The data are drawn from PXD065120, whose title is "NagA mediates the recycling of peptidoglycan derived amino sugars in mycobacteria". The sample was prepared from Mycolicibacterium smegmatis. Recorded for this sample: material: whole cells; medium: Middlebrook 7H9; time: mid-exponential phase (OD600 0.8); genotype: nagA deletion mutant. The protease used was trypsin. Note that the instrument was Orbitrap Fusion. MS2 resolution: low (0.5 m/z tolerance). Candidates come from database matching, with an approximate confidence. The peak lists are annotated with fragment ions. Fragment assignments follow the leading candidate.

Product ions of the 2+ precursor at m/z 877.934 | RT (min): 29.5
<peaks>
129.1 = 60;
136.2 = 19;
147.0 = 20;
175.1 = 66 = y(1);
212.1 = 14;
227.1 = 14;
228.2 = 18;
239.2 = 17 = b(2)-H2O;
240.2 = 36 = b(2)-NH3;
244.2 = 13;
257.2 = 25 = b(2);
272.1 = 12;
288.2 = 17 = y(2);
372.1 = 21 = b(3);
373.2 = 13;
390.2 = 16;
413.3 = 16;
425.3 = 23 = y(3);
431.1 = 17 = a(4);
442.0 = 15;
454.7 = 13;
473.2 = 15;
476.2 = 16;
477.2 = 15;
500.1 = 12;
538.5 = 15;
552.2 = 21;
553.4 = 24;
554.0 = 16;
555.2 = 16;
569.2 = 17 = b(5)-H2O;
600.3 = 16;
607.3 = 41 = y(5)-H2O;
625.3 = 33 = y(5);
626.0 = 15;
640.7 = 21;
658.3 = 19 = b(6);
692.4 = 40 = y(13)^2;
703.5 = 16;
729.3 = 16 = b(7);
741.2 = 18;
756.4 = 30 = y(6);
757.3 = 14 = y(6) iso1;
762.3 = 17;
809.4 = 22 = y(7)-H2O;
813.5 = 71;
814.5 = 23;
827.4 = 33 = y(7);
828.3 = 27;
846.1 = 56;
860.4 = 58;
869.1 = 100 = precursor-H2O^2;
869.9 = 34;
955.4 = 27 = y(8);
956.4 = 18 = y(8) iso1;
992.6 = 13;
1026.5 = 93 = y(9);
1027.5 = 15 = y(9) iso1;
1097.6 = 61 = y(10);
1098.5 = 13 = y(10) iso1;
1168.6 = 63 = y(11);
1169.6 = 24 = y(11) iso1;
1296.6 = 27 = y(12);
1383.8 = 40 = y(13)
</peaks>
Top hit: KQDSQAAAQAMAEHIR
Reliability: 99%
Modifications: none; Monoisotopic mass: 1753.8530 Da; Organism: Mycolicibacterium smegmatis; Measured neutral mass: 1753.853 Da; Order taken from the database: K1-Q2, A12-E13